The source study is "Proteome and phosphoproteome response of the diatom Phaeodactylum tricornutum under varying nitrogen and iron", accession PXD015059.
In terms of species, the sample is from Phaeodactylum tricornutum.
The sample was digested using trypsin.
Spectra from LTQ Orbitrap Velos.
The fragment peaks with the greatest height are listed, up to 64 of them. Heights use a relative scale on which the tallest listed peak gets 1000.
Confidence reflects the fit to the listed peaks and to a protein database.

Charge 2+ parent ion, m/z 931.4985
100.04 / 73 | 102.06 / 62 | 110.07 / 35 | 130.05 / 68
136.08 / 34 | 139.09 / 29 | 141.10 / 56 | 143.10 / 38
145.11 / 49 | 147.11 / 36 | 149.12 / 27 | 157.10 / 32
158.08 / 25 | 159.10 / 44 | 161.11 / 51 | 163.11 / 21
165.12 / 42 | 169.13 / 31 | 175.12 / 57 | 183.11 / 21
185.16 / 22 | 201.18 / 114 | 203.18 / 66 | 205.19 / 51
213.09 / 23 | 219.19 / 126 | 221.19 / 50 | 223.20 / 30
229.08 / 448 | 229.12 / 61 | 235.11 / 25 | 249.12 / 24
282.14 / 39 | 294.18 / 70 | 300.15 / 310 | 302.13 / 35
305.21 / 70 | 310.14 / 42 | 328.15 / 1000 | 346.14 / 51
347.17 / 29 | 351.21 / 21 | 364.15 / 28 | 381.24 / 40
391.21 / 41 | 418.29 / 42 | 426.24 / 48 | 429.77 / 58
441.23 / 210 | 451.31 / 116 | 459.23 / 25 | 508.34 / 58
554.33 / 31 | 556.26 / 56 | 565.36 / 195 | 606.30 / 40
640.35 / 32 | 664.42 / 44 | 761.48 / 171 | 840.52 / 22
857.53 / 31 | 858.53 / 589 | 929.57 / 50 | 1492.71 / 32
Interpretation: (+42.01)-GEVIDFTEAPPVGGK(+304.21)
Probability correct: 0.99
Also possible: none close
PTMs: acetylation on the N-terminus and an iTRAQ 8-plex tag on K15
Intensity explained: 69%
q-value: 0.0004
Species: Phaeodactylum tricornutum
Neutral mass: 1860.982 Da
Order taken from the database: F6-E8
Fragment matches: 100.04 is b1, 102.06 is imm. E, 157.10 is int. VG, 229.08 is b2, 229.12 is int. EV, 249.12 is int. FT, 294.18 is int. PPV, 300.15 is a3, 302.13 is int. TEA, 305.21 is cleaved tag, 310.14 is b3-H2O, 328.15 is b3, 346.14 is int. DFT-H2O, 364.15 is int. DFT, 441.23 is b4, 451.31 is y1, 508.34 is y2, 556.26 is b5, 565.36 is y3, 664.42 is y4, 761.48 is y5, 858.53 is y6, 929.57 is y7